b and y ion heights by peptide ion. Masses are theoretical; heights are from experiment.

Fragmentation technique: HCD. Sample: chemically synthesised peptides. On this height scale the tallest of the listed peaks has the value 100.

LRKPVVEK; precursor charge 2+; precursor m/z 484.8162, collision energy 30
147.113	100	y(1)
276.155	41	y(2)
375.224	15	y(3)
411.763	17	b(7)++
594.409	23	b(5)
693.477	63	b(6)
822.520	65	b(7)

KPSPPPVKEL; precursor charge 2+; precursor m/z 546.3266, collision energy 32
132.102	19	y(1)
226.155	40	b(2)
254.150	11	b(5)++
261.145	7	y(2)
302.676	5	b(6)++
313.187	12	b(3)
341.710	4	y(6)++
389.239	32	y(3)
390.237	34	y(7)++
410.240	9	b(4)
416.258	5	b(8)++
480.779	56	b(9)++
482.279	19	y(9)++
507.293	12	b(5)
585.361	11	y(5)
682.413	44	y(6)
703.414	100	b(7)
779.466	70	y(7)
831.509	40	b(8)
866.498	26	y(8)
960.551	2	b(9)
963.551	20	y(9)

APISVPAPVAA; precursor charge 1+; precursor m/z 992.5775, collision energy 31
161.092	2	y(2)
169.097	21	b(2)
260.160	2	y(3)
282.181	14	b(3)
357.213	100	y(4)
369.213	20	b(4)
428.250	9	y(5)
468.282	14	b(5)
525.303	72	y(6)
565.334	4	b(6)
624.372	6	y(7)
636.372	6	b(7)
733.424	1	b(8)
832.493	2	b(9)
903.530	1	b(10)

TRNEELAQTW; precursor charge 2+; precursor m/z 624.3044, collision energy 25
205.097	50	y(1)
258.156	2	b(2)
306.145	87	y(2)
372.188	4	b(6)++
407.706	11	b(7)++
434.203	8	y(3)
471.736	13	b(8)++
501.242	5	b(4)
505.241	5	y(4)
522.259	38	b(9)++
618.325	2	y(5)
630.284	15	b(5)
743.368	41	b(6)
747.367	1	y(6)
814.405	55	b(7)
942.464	100	b(8)
990.453	2	y(8)
1043.512	51	b(9)

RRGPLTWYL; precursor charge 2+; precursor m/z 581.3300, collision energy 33
132.102	40	y(1)
290.688	7	b(5)++
295.165	89	y(2)
313.210	21	b(2)
341.211	40	b(6)++
434.251	83	b(7)++
515.783	100	b(8)++
681.415	11	b(6)
867.495	20	b(7)
1005.552	10	y(8)

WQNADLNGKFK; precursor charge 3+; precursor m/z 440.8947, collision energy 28
147.113	54	y(1)
240.152	18	y(4)++
294.181	49	y(2)
297.174	5	y(5)++
315.145	46	b(2)
353.716	32	y(6)++
411.229	16	y(7)++
422.276	13	y(3)
429.188	15	b(3)
446.748	24	y(8)++
479.298	90	y(4)
500.225	17	b(4)
503.769	58	y(9)++
567.799	16	y(10)++
593.341	100	y(5)
615.252	51	b(5)
706.425	35	y(6)
821.452	40	y(7)
892.489	15	y(8)